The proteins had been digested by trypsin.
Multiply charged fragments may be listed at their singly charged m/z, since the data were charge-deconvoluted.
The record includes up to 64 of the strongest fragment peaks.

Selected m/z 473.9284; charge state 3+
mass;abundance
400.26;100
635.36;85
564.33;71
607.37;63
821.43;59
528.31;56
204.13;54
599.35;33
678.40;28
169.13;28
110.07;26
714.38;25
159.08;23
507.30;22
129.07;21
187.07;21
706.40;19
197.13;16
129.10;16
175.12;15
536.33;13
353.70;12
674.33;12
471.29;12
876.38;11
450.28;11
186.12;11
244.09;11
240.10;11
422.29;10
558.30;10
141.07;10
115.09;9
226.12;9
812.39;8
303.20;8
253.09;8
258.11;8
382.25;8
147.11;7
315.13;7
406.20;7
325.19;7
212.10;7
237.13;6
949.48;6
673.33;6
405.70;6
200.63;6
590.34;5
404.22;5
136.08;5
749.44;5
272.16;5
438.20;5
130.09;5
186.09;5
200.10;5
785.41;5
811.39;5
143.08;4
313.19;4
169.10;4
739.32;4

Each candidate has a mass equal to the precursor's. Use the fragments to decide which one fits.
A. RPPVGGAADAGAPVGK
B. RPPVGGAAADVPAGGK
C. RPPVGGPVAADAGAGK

A, sequence RPPVGGAADAGAPVGK.

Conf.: almost certain, 99%
Peak identities:
115.09  internal AA-CO
129.07  internal GA
129.10  y1-H2O
130.09  y1-NH3
143.08  internal AA
147.11  y1
159.08  internal AD-CO
169.10  internal AP
169.13  internal PV-CO
186.09  internal GGA
186.12  y2-H2O
187.07  internal AD
197.13  internal PV
200.10  internal GAA
200.63  y4²⁺
204.13  y2
226.12  internal GAP
237.13  b2-NH3
244.09  internal DAG
258.11  internal AAD
303.20  y3
315.13  internal GAAD
325.19  internal GAPV
353.70  b8²⁺
382.25  y4-H2O
400.26  y4
422.29  a4
450.28  b4
471.29  y5
507.30  b5
528.31  y6
536.33  a6
564.33  b6
599.35  y7
607.37  a7
635.36  b7
678.40  a8
706.40  b8
714.38  y8
785.41  y9
821.43  b9
949.48  b11